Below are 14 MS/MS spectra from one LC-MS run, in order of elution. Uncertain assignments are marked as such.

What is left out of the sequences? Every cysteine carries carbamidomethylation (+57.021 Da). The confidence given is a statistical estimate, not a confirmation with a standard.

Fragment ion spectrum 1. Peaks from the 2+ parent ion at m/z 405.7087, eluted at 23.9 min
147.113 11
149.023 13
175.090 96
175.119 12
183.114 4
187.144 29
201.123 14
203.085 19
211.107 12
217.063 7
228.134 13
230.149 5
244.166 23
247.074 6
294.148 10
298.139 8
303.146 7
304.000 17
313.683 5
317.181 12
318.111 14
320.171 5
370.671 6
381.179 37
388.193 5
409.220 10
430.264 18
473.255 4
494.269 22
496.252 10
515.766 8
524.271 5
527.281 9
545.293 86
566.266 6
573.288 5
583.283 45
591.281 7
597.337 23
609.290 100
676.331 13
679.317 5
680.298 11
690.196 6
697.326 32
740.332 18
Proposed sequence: LNSSFSR (90%)
Modifications: none
Molecular formula: C34H55N11O12
Calculated monoisotopic mass: 809.4032 Da
Species: Danio rerio
Peak annotations:
y1 175.119
b2-17 211.107
b2 228.134
b3-17 298.139
y3 409.220
y4 496.252
y5 583.283
y6-18 679.317
y6-17 680.298
y6 697.326
Further peaks fit a co-eluting peptide: AMDLSM[Oxidation]K (2+, m/z 406.19): y1 147.113, b2 203.085, y2 294.148, b3 318.111, y3 381.179, y5 609.290, y6 740.332

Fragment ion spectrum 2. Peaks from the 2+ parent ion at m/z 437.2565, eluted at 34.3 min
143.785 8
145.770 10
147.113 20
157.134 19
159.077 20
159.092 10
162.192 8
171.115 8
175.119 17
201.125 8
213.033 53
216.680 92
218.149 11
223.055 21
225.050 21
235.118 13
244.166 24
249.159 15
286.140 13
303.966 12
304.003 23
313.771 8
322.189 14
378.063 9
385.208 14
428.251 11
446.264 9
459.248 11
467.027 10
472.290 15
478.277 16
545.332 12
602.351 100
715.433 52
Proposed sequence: SAIGVEVAK (95%)
Modifications: none
Molecular formula: C38H68N10O13
Calculated monoisotopic mass: 872.4967 Da
Species: Danio rerio
Peak annotations:
y1 147.113
b2 159.077
y2-17 201.125
y2 218.149
a3 244.166
int. GVE 286.140
int. GVEV 385.208
b5 428.251
y4 446.264
y5 545.332
y6 602.351
y7 715.433

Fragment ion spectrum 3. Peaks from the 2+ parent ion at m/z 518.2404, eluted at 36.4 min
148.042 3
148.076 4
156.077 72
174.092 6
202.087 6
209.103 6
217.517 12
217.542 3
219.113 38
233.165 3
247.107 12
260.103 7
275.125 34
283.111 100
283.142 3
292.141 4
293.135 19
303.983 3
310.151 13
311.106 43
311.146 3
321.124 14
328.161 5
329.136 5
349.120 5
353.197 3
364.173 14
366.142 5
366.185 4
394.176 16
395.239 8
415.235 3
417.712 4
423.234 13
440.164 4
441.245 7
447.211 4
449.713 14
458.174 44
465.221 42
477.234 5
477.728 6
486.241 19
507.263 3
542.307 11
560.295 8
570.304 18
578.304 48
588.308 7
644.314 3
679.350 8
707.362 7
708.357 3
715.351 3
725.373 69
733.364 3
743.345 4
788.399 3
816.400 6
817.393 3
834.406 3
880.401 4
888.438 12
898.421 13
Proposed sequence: unidentified

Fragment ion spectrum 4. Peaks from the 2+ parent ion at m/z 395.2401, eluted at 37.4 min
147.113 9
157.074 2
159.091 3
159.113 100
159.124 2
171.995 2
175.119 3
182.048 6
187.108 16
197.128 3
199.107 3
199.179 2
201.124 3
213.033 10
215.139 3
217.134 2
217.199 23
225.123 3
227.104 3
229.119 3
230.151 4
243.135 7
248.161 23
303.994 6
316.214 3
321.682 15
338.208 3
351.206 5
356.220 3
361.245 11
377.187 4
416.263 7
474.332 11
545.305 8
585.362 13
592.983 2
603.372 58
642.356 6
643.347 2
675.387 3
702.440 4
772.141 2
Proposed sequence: SVELLTK (98%)
Modifications: none
Molecular formula: C35H64N8O12
Calculated monoisotopic mass: 788.4644 Da
Species: Danio rerio
Peak annotations:
y1 147.113
a2 159.113
b2 187.108
int. LT-18 197.128
int. VE-28 201.124
int. LT 215.139
int. EL-18 225.123
int. VE 229.119
y2-18 230.151
int. EL 243.135
y2 248.161
int. ELL-18 338.208
int. ELL 356.220
y3 361.245
y4 474.332
y5-18 585.362
y5 603.372
y6 702.440

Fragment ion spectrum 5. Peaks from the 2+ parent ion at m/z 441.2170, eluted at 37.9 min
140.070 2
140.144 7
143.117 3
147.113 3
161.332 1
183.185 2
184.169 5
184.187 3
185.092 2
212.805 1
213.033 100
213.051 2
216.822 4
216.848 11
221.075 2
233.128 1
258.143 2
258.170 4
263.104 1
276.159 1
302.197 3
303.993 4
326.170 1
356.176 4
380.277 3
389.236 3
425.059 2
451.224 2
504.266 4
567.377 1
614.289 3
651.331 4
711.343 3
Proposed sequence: ETFDLEK (90%)
Modifications: none
Molecular formula: C39H60N8O15
Calculated monoisotopic mass: 880.4178 Da
Species: Danio rerio
Peak annotations:
y1 147.113
y2-18 258.143
y2 276.159
y5^2 326.170
y3 389.236
y4 504.266
y5 651.331

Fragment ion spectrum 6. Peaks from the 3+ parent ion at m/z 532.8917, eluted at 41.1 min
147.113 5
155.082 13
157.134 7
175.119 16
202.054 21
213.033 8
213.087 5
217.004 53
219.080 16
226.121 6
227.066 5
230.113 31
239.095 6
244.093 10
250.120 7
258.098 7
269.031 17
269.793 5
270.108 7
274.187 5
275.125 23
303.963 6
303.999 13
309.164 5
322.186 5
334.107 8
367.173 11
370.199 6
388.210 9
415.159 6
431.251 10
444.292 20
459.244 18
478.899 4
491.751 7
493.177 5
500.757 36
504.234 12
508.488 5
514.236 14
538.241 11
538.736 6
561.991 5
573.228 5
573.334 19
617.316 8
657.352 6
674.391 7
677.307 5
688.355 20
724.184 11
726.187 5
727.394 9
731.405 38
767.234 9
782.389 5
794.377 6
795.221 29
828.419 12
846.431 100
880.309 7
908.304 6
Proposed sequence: none found

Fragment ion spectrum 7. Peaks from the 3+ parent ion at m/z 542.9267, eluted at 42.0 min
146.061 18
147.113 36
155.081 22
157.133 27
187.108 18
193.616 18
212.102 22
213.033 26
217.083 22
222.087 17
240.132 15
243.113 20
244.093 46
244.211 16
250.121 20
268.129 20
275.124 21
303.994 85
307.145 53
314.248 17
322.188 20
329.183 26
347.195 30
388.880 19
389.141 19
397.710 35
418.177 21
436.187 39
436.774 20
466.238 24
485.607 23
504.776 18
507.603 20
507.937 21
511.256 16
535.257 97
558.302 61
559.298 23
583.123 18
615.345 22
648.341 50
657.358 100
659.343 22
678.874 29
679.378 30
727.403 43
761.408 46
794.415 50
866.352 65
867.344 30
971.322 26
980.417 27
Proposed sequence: KEDYNSELIVECK (95%)
Modifications: only the fixed ones
Molecular formula: C69H111N17O26S
Calculated monoisotopic mass: 1625.7607 Da
Species: Danio rerio
Peak annotations:
y1 147.113
b2-18 240.132
y4^2 268.129
y2 307.145
y3-18 418.177
y3 436.187
y4 535.257
y5 648.341
y6 761.408
b7 866.352

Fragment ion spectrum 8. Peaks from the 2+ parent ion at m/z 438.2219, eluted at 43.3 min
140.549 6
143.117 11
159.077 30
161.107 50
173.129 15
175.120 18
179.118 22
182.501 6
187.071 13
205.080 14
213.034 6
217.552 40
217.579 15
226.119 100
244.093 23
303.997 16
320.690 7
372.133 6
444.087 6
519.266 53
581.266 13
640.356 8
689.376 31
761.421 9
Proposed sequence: DAGIGTWR (70%)
Peak annotations:
a2 159.077
y1 175.120
b2 187.071
b3 244.093
y4 519.266
y6 689.376

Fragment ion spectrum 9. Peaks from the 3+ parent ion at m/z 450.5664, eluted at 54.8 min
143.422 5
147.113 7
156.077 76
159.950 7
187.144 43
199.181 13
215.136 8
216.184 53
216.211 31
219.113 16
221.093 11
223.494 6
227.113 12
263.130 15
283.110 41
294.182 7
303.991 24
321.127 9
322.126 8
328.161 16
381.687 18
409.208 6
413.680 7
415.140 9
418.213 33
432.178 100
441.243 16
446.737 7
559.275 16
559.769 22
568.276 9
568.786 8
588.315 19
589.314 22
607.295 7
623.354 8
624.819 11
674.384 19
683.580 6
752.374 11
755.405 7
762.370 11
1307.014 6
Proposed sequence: TLQDHYALNFK (85%)
Modifications: none
Molecular formula: C62H92N16O18
Calculated monoisotopic mass: 1348.6776 Da
Species: Danio rerio
Peak annotations:
y1 147.113
a2 187.144
b2 215.136
y2 294.182
y7^2 446.737
y9-18^2 559.275
y9-17^2 559.769
y9^2 568.276
y10^2 624.819
y6 755.405

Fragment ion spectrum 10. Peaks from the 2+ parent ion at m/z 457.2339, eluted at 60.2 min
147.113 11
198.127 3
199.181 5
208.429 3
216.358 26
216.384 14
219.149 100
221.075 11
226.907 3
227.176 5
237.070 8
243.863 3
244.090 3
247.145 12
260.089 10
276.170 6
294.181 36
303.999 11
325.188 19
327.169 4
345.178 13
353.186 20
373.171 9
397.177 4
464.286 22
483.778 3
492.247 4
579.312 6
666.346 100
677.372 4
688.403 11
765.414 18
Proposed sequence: none found

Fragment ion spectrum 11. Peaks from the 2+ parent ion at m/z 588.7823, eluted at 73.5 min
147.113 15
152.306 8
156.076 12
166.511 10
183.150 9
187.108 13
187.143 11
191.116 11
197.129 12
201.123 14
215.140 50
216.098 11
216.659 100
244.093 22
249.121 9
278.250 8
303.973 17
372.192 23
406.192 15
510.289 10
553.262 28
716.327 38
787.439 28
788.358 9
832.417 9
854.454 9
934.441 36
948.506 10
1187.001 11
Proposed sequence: EIFAYFSGDK (95%)
Modifications: none
Molecular formula: C56H77N11O17
Calculated monoisotopic mass: 1175.5499 Da
Species: Danio rerio
Peak annotations:
y1 147.113
a2 215.140
b3-18 372.192
y4 406.192
y5 553.262
y6 716.327
y8 934.441

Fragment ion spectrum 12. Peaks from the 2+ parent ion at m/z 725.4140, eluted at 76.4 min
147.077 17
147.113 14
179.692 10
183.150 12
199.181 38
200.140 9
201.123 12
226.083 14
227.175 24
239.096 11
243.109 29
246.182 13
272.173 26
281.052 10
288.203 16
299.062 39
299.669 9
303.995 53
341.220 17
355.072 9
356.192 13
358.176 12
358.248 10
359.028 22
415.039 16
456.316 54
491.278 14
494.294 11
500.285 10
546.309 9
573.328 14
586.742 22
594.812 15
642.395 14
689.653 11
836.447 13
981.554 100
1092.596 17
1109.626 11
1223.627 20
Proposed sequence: NQIISHFGPLPVK (40%)
Peak annotations:
y1 147.113
b2-17 226.083
b2 243.109
y2 246.182
b3 356.192
y4 456.316
y9^2 491.278
y9 981.554

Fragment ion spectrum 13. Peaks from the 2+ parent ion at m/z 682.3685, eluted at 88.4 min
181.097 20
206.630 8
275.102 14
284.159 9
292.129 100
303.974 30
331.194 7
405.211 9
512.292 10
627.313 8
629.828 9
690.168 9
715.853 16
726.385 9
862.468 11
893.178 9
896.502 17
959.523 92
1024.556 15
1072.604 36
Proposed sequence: YQLPAEALFSPK (90%)
Modifications: none
Molecular formula: C65H98N14O18
Calculated monoisotopic mass: 1362.7184 Da
Peak annotations:
b2-17 275.102
b2 292.129
y3 331.194
b3 405.211
y8 862.468
y9 959.523
y10 1072.604

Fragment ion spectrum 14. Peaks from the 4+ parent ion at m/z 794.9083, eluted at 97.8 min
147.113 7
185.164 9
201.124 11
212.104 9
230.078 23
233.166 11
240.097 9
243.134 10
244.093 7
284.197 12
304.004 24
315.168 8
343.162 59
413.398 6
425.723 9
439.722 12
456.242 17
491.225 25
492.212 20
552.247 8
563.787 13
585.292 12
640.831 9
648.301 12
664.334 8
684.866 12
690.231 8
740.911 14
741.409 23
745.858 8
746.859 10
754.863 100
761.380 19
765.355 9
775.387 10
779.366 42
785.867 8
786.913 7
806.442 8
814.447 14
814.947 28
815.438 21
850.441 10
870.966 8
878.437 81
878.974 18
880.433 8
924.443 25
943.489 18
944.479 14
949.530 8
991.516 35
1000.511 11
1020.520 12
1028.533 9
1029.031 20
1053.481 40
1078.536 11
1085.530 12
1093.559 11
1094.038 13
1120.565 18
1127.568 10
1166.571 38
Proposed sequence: unidentified

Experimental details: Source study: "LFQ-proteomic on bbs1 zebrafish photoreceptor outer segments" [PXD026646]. The sample was sourced from Danio rerio. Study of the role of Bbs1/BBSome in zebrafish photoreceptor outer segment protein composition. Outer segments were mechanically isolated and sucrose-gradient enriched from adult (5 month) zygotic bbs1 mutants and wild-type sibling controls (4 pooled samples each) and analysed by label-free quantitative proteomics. The digestion used trypsin. Measured on Q Exactive HF (HCD).